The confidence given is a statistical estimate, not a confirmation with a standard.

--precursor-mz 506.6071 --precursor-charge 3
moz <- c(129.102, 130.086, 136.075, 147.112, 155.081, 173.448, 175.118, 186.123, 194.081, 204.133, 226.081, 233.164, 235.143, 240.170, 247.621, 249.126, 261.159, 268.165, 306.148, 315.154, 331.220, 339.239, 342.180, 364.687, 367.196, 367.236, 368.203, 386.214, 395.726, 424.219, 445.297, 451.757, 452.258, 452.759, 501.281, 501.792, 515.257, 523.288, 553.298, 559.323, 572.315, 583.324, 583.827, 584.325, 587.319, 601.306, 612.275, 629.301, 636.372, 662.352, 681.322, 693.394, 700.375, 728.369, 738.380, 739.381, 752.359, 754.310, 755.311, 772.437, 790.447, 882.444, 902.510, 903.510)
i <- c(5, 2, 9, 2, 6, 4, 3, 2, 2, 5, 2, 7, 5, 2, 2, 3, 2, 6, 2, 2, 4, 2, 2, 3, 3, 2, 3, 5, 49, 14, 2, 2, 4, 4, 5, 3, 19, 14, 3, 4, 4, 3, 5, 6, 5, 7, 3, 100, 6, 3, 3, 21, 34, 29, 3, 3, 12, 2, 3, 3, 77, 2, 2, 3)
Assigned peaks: {"147.112": "y1 +K", "204.133": "y2 +G", "367.196": "y3 +Y", "424.219": "y4 +G", "523.288": "y5 +V", "636.372": "y6 +I", "693.394": "y7 +G", "790.447": "y8 +P", "395.726": "y8(2+)", "386.214": "b4", "515.257": "b5 +E", "629.301": "b6 +N", "315.154": "b6(2+)", "728.369": "b7 +V", "364.687": "b7(2+)", "882.444": "b9 +PG", "129.102": "y1-H2O", "130.086": "y1-NH3", "186.123": "y2-H2O", "368.203": "b4-H2O", "249.126": "b5-H2O(2+)", "612.275": "b6-NH3", "306.148": "b6-H2O(2+)", "601.306": "a6", "700.375": "a7", "155.081": "internal PG", "268.165": "internal PGI", "367.236": "internal VPGI", "587.319": "internal PGIVGY", "136.075": "imm Y"}
Interpretation: RAGTENVPGIVGYGK (99%)
Mods: none | Elemental formula: C66H108N20O21 | Monoisotopic mass: 1516.7998 Da | Explained intensity: 79% | Cleavages seen: 11 of 14 | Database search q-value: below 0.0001 | Stretches of unproven order: R1-T4

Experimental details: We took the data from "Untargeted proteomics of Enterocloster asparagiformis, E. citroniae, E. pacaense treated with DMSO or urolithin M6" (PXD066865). Sample details: material: cell lysate; treatment: vehicle (DMSO); time: 4 h. Digest: trypsin. Instrument | Orbitrap Fusion.